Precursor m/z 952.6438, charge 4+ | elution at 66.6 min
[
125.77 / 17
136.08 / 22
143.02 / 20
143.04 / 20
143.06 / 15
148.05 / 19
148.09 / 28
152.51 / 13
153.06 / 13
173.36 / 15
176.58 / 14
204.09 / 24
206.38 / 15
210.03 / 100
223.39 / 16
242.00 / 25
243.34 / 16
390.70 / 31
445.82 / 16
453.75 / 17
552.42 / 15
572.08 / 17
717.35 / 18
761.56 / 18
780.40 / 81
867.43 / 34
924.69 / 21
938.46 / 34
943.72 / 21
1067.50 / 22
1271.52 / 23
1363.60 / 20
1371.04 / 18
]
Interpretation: EYGSQEGK(+4)HDYDDSSEEQSAEDSYEASPGSETQR(+6) (possible, 60%)
Fragment matches:
136.08 → imm. Y
390.70 → y7^2
780.40 → y7
867.43 → y8
938.46 → y9
1067.50 → y10
1371.04 → b24^2

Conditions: Sample: Homo sapiens. Conditions of this sample: strain: HEK293T; material: cells; extract: FLAG pull-down of PP7-tagged RNA. Digestion was done with trypsin. The spectra come from Orbitrap Fusion, and fragmentation was by HCD.